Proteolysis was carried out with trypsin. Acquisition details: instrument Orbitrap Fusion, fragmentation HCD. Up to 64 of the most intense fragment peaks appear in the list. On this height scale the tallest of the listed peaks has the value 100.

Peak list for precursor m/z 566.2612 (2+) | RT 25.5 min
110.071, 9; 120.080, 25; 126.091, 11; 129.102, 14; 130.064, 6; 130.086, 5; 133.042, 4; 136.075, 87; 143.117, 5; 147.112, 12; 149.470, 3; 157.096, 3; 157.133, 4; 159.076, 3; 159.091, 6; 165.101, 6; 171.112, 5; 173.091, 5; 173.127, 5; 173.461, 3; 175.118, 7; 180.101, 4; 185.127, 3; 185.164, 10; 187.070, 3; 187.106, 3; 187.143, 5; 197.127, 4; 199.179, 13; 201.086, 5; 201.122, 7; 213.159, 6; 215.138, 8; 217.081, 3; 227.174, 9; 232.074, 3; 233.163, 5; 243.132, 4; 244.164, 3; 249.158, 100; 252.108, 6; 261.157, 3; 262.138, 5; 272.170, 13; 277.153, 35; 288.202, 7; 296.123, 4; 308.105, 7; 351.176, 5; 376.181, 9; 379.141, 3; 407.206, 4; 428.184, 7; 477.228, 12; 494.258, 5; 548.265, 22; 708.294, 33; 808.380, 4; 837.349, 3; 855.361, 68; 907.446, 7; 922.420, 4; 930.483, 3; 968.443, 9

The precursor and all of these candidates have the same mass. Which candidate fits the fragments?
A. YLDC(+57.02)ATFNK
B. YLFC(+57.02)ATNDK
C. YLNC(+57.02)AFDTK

B, i.e. YLFC(+57.02)ATNDK.

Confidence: very strong, 99%
Peaks accounted for: [(120.080, "imm F"), (129.102, "y1-H2O+"), (130.086, "y1-NH3+"), (133.042, "imm C(cam)"), (136.075, "imm Y"), (147.112, "y1+"), (173.091, "int AT"), (232.074, "int C(+57.02)A"), (233.163, "int LF-CO"), (249.158, "a2+"), (261.157, "int LF"), (262.138, "y2+"), (277.153, "b2+"), (308.105, "int FC(+57.02)"), (376.181, "y3+"), (379.141, "int FC(+57.02)A"), (428.184, "y7++"), (477.228, "y4+"), (548.265, "y5+"), (708.294, "y6+"), (837.349, "y7-H2O+"), (855.361, "y7+"), (968.443, "y8+")]